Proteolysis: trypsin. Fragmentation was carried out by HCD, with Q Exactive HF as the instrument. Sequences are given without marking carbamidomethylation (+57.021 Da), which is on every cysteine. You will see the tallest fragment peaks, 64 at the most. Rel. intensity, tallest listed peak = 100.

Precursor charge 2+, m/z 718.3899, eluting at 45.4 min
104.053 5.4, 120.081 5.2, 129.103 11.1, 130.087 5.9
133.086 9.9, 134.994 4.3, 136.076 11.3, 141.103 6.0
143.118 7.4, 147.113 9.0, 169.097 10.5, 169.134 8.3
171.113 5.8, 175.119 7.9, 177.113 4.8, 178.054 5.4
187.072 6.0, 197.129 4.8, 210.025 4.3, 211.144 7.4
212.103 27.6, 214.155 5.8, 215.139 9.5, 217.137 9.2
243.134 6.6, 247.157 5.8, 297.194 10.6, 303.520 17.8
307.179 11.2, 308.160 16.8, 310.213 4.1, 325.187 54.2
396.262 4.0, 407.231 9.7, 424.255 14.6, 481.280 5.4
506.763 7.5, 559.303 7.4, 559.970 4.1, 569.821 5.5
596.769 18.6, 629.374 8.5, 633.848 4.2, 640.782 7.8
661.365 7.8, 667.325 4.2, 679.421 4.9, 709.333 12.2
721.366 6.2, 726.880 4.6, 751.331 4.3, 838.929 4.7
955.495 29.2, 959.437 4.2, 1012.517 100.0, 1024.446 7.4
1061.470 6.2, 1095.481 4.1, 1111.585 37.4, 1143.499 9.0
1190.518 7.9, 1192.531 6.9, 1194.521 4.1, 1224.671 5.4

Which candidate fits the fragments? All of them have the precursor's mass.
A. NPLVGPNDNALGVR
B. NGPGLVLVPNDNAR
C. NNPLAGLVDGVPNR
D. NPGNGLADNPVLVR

Option A: NPLVGPNDNALGVR. Tally of matched b and y ions: 12 for A, 2 for B, 2 for C and 4 for D.

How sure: secure, 99%
Labelled peaks: 143.118 (internal-LG-CO), 171.113 (internal-LG), 175.119 (y_1), 211.144 (internal-PL), 212.103 (b_2), 297.194 (a_3), 307.179 (b_3-H2O), 308.160 (b_3-NH3), 310.213 (internal-PLV), 325.187 (b_3), 396.262 (a_4), 407.231 (b_4-NH3), 424.255 (b_4), 481.280 (b_5), 506.763 (y_10++), 629.374 (y_6), 661.365 (y_13++), 955.495 (y_9), 1012.517 (y_10), 1111.585 (y_11), 1224.671 (y_12)
Likely also present: IEPASWEDMTQK, charge 2, m/z 717.83; its peaks: 147.113 (y_1), 243.134 (b_2), 751.331 (y_6), 1024.446 (y_8), 1095.481 (y_9), 1192.531 (y_10)